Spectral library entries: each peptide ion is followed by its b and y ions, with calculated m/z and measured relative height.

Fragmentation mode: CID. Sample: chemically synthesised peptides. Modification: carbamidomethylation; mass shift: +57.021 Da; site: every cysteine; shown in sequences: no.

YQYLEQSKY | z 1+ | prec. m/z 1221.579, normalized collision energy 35
397.208	5 <y3>
455.193	57 <b3>
525.267	34 <y4>
568.277	28 <b4>
654.309	44 <y5>
697.319	65 <b5>
767.393	46 <y6>
825.378	57 <b6>
912.410	82 <b7>
930.457	100 <y7>
1040.505	56 <b8>
1058.515	31 <y8>

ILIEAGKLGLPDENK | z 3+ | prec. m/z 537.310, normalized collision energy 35
227.175	10 <b2>
261.156	1 <y2>
301.643	9 <y5^2>
340.259	2 <b3>
358.185	1 <y6^2>
363.231	1 <b7^2>
390.198	1 <y3>
419.773	1 <b8^2>
443.237	1 <y8^2>
448.284	2 <b9^2>
469.302	5 <b4>
504.826	7 <b10^2>
505.225	7 <y4>
507.285	1 <y9^2>
540.339	1 <b5>
553.353	1 <b11^2>
571.314	11 <y11^2>
597.361	2 <b6>
602.278	17 <y5>
610.866	1 <b12^2>
635.836	23 <y12^2>
675.387	1 <b13^2>
692.378	100 <y13^2>
715.362	1 <y6>
725.456	1 <b7>
748.920	8 <y14^2>
772.384	2 <y7>
838.540	1 <b8>
885.468	1 <y8>
895.561	2 <b9>
1008.645	4 <b10>
1070.584	1 <y10>

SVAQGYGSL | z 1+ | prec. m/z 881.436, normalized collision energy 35
258.145	2 <b3>
276.155	1 <y3>
386.203	7 <b4>
439.219	5 <y4>
443.225	9 <b5>
496.240	30 <y5>
606.288	60 <b6>
624.299	61 <y6>
663.310	26 <b7>
695.336	100 <y7>
750.342	74 <b8>
794.404	2 <y8>

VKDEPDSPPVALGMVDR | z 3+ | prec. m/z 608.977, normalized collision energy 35
175.119	1 <y1>
195.111	1 <y3^2>
228.171	1 <b2>
260.631	1 <y4^2>
285.150	1 <b5^2>
289.142	1 <y5^2>
290.146	3 <y2>
343.198	1 <b3>
345.684	6 <y6^2>
381.202	5 <y7^2>
386.180	1 <b7^2>
389.214	11 <y3>
430.737	1 <y8^2>
434.706	5 <b8^2>
472.240	5 <b4>
479.263	3 <y9^2>
483.232	5 <b9^2>
520.255	23 <y4>
527.789	27 <y10^2>
532.767	12 <b10^2>
568.285	22 <b11^2>
569.293	18 <b5>
571.305	7 <y11^2>
577.276	100 <y5>
624.827	44 <b12^2>
653.338	27 <b13^2>
677.345	9 <y13^2>
684.320	3 <b6>
690.360	34 <y6>
718.858	18 <b14^2>
761.397	19 <y7>
768.392	7 <b15^2>
771.352	11 <b7>
799.380	4 <y15^2>
825.906	4 <b16^2>
860.466	4 <y8>
863.427	1 <y16^2>
868.405	1 <b8>
957.519	6 <y9>
965.457	1 <b9>
1054.571	1 <y10>
1064.526	5 <b10>
1135.563	7 <b11>
1141.603	1 <y11>
1248.647	1 <b12>
1256.630	1 <y12>
1305.668	1 <b13>
1353.683	1 <y13>

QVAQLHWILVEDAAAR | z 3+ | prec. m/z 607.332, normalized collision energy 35
175.119	1 <y1>
228.134	2 <b2>
246.156	5 <y2>
252.132	1 <y5^2>
299.171	1 <b3>
316.654	3 <y6^2>
317.193	7 <y3>
339.190	1 <b6^2>
366.188	7 <y7^2>
388.230	12 <y4>
427.230	1 <b4>
432.230	2 <b7^2>
488.772	7 <b8^2>
503.257	28 <y5>
545.314	100 <b9^2>
572.311	6 <y10^2>
594.848	23 <b10^2>
632.300	44 <y6>
640.841	3 <y11^2>
659.369	15 <b11^2>
677.373	1 <b6>
697.383	5 <y12^2>
716.883	4 <b12^2>
731.368	33 <y7>
752.401	6 <b13^2>
761.412	2 <y13^2>
787.920	8 <b14^2>
796.931	19 <y14^2>
823.438	2 <b15^2>
844.452	26 <y8>
846.465	5 <y15^2>
863.452	1 <b7>
957.536	5 <y9>
976.536	2 <b8>
1089.620	2 <b9>
1143.616	2 <y10>
1188.689	1 <b10>
1280.675	1 <y11>
1393.759	1 <y12>

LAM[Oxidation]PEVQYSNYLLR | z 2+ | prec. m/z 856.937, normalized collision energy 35
288.203	3 <y2>
332.164	14 <b3>
401.287	5 <y3>
429.217	1 <b4>
558.259	3 <b5>
564.350	5 <y4>
578.311	1 <y9^2>
642.833	1 <y10^2>
657.328	16 <b6>
678.393	5 <y5>
691.359	31 <y11^2>
764.877	86 <y12^2>
765.425	86 <y6>
785.386	11 <b7>
800.395	1 <y13^2>
928.489	25 <y7>
948.450	9 <b8>
1035.482	3 <b9>
1056.547	34 <y8>
1149.525	3 <b10>
1155.616	11 <y9>
1284.658	2 <y10>
1312.588	3 <b11>
1381.711	100 <y11>
1425.672	4 <b12>
1528.746	1 <y12>
1538.756	4 <b13>

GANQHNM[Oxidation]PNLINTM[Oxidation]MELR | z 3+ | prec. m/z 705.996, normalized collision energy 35
209.126	1 <y3^2>
243.109	2 <b3>
288.203	7 <y2>
348.164	3 <y5^2>
371.167	4 <b4>
385.156	4 <b7^2>
398.688	6 <y6^2>
417.246	9 <y3>
455.710	11 <y7^2>
490.704	8 <b9^2>
508.226	7 <b5>
512.252	12 <y8^2>
547.246	70 <b10^2>
548.286	12 <y4>
603.788	100 <b11^2>
622.269	6 <b6>
660.809	16 <b12^2>
674.342	42 <y11^2>
711.333	1 <b13^2>
747.859	5 <y12^2>
769.305	18 <b7>
784.851	5 <b14^2>
796.369	16 <y6>
850.371	13 <b15^2>
866.357	3 <b8>
910.412	85 <y7>
914.892	7 <b16^2>
937.440	7 <y15^2>
971.434	18 <b17^2>
980.400	8 <b9>
994.461	5 <y16^2>
1023.496	25 <y8>
1093.484	9 <b10>
1136.580	8 <y9>
1206.568	12 <b11>
1320.611	1 <b12>
1347.676	1 <y11>
1494.711	1 <y12>